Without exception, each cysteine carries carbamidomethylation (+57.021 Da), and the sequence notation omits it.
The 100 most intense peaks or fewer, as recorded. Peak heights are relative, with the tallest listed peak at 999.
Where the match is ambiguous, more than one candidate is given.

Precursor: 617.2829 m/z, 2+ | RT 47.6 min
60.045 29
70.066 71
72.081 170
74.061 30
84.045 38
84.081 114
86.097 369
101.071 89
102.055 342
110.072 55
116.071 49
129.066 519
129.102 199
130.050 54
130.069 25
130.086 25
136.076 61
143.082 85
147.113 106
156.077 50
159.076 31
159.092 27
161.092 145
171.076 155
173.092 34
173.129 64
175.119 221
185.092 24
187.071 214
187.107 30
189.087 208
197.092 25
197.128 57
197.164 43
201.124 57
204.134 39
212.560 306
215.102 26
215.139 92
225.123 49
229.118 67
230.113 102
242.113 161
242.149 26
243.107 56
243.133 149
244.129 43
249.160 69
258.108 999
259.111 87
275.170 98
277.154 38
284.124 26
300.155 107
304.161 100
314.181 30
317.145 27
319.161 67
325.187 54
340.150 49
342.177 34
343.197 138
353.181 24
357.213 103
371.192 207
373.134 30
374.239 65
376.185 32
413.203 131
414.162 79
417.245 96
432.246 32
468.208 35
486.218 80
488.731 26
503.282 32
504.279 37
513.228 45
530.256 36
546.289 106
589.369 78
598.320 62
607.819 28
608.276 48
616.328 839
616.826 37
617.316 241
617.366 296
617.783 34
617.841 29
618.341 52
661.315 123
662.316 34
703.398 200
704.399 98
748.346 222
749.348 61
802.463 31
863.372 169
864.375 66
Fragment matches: 60.045: imm. S | 84.045: imm. E-H2O | 86.097: imm. L/I | 101.071: a2 | 102.055: imm. E | 129.066: b2 | 130.069: b2 M+1 | 175.119: y1 | 230.113: a3 | 258.108: b3 | 259.111: b3 M+1 | 300.155: internal-GEL | 304.161: y2 | 343.197: a4 | 353.181: b4-H2O | 371.192: b4 | 417.245: y3 | 468.208: b5-H2O | 486.218: b5 | 488.731: y8(2+) | 546.289: y4 | 608.276: precursor-H2O(2+) | 661.315: y5 | 662.316: y5 M+1 | 748.346: y6 | 749.348: y6 M+1 | 863.372: y7 | 864.375: y7 M+1
Potential peptides:
- AGELN[+0.9840]SDELER	99%
Modified residues: deamidation on N5 | Precursor error: -0.7 ppm | Intensity explained: 41% | Taxon: Cryptococcus neoformans | Precursor neutral mass: 1232.551 Da | Residues whose order the peaks leave open: A1-G2

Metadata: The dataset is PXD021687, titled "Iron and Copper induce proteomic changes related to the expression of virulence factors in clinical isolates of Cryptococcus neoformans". Organism(s): Cryptococcus neoformans VNI. Sample details: strain: clinical isolate 2807 (VNI); material: cytoplasmic protein extract of yeast cells; medium: minimal medium. The peptides come from proteins digested with trypsin. Acquisition instrument: Q Exactive HF.